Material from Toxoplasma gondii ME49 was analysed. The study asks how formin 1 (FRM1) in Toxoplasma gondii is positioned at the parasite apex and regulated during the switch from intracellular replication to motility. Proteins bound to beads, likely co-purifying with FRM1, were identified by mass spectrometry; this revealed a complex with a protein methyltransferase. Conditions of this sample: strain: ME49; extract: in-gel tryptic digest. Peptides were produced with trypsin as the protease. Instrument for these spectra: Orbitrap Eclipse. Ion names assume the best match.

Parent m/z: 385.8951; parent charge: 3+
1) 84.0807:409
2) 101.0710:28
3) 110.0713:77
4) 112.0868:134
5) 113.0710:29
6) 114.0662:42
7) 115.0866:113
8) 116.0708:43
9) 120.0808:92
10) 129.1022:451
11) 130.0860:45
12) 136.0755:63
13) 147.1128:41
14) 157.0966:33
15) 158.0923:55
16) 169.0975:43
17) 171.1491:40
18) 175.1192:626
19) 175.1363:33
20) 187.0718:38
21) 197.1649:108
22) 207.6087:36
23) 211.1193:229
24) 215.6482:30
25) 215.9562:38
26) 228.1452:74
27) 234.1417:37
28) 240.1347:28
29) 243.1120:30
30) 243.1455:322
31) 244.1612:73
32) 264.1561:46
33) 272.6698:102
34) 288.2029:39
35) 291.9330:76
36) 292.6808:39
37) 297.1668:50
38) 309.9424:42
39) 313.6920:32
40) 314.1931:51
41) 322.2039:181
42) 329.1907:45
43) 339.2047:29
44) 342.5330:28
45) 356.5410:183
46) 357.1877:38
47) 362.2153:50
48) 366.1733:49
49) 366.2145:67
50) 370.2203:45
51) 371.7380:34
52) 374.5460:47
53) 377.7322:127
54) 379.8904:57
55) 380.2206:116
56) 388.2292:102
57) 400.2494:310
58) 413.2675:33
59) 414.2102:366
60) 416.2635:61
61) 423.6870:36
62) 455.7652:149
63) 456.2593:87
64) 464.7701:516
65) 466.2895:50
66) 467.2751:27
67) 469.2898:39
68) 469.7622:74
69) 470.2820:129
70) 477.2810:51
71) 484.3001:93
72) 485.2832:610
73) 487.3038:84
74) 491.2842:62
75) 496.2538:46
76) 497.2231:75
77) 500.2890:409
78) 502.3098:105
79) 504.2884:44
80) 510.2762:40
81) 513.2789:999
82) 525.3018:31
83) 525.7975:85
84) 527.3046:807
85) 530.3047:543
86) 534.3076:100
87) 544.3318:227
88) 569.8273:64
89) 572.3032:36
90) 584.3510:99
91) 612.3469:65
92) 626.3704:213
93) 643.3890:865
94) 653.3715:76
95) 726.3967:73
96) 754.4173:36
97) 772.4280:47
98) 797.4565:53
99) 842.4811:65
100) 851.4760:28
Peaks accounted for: 112.0868: imm R-NH3; 129.1022: int(GV-CO); 157.0966: int(GV); 158.0923: y1-NH3; 175.1192: y1; 187.0718: int(EG); 207.6087: b4++; 211.1193: b2-NH3; 215.6482: y3++; 228.1452: b2; 244.1612: y4++; 264.1561: y5-NH3++; 272.6698: y5++; 313.6920: y6-NH3++; 314.1931: y2-NH3; 322.2039: y6++; 329.1907: a3; 357.1877: b3; 362.2153: y10+++; 370.2203: int(GGVR); 371.7380: y7++; 379.8904: precursor-H2O+++; 380.2206: precursor-NH3+++; 400.2494: y8++; 414.2102: b4; 455.7652: y9-H2O++; 456.2593: y9-NH3++; 464.7701: y9++; 470.2820: y4-NH3; 485.2832: a5; 491.2842: b10++; 496.2538: b5-NH3; 513.2789: b5; 527.3046: y5-NH3; 534.3076: y10-NH3++; 544.3318: y5; 584.3510: a6; 612.3469: b6; 626.3704: y6-NH3; 726.3967: b8
Possible peptides:
1. AREGVVGGVRR, probability 0.99
PTMs: none
Elemental formula: C47H86N20O14
Monoisotopic mass: 1154.6632 Da
Explained intensity: 57%
Backbone bonds with an ion: 9 of 10
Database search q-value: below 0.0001
Protein's organism: Toxoplasma gondii
Stretches of unproven order: V9-R10